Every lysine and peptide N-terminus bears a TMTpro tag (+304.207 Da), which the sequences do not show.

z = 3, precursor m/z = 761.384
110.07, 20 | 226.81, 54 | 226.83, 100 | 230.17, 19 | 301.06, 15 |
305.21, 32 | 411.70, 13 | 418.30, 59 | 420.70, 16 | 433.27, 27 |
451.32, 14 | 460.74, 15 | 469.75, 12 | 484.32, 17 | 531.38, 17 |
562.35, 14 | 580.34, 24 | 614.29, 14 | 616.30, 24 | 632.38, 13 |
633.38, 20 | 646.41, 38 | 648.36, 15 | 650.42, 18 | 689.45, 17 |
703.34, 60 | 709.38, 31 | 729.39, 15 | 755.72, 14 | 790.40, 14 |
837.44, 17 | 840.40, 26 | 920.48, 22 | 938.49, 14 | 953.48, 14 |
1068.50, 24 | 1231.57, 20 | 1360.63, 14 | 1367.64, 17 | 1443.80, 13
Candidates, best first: {"GAFEQTLYDLHSGASPER": "very high, 99%"}
Mods: only the fixed ones; Monoisotopic mass: 2281.1300 Da; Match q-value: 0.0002
Fragment ions: 110.07 immonium H, 305.21 cleaved tag, 411.70 y8-H2O²⁺, 420.70 y8²⁺, 433.27 b2, 580.34 b3, 616.30 y6, 703.34 y7, 709.38 b4, 755.72 prec-NH3³⁺, 790.40 b11²⁺, 837.44 b5, 840.40 y8, 920.48 b6-H2O, 938.49 b6, 953.48 y9, 1068.50 y10, 1231.57 y11

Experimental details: organism=Bdellovibrio bacteriovorus HD100. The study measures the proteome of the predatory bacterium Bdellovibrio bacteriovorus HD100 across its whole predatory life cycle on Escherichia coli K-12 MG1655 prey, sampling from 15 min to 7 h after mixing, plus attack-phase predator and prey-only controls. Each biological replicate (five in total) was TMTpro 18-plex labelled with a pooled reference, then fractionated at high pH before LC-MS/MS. Sample details: strain: HD100 and K-12 MG1655; material: cell pellet; genotype: wild type; medium: Ca/HEPES buffer. The peptides come from proteins digested with trypsin. Instrument | Orbitrap Fusion Lumos.